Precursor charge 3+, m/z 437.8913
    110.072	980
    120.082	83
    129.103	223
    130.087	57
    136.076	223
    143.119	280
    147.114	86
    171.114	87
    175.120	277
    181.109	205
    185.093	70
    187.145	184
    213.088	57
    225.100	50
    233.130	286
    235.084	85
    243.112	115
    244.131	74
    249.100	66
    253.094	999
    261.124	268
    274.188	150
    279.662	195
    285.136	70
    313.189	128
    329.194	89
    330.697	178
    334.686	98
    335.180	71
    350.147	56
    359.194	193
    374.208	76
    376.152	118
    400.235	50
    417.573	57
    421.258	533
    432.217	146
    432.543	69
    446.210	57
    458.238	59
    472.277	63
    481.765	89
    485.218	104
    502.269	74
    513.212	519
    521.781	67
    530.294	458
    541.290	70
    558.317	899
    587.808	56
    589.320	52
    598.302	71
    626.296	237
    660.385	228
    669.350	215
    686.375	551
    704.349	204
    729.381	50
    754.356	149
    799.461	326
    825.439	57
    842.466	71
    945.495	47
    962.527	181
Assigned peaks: y1 = 175.120 | y2 = 274.188 | y3 = 421.258 | y4 = 558.317 | y4^2 = 279.662 | y5 = 686.375 | y6 = 799.461 | y6^2 = 400.235 | y7 = 962.527 | y7^2 = 481.765 | y8^2 = 530.294 | y9^2 = 587.808 | b2 = 253.094 | b3 = 350.147 | b4 = 513.212 | b5 = 626.296 | b6 = 754.356 | b7^2 = 446.210 | y4-NH3 = 541.290 | y5-NH3 = 669.350 | y5-NH3^2 = 335.180 | y7-NH3 = 945.495 | y8-NH3^2 = 521.781 | b2-H2O = 235.084 | a2 = 225.100 | a4 = 485.218 | a5 = 598.302 | precursor-NH3^3 = 432.217 | internal DP-CO = 185.093 | internal DP = 213.088 | internal PY-CO = 233.130 | internal PY = 261.124 | internal HF = 285.136 | internal PYI = 374.208 | internal DPY = 376.152 | internal PYIQ = 502.269 | H immonium = 110.072 | F immonium = 120.082 | Y immonium = 136.076
Peptide call: HDPYIQHFVR
Match probability: 0.99
Mods: none; Calculated mass: 1310.6520 Da; Mass error: +0.1 ppm; Backbone bonds with an ion: 9 of 9; Measured neutral mass: 1310.652 Da

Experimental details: Origin (species): Homo sapiens. The spectra were recorded with HCD fragmentation.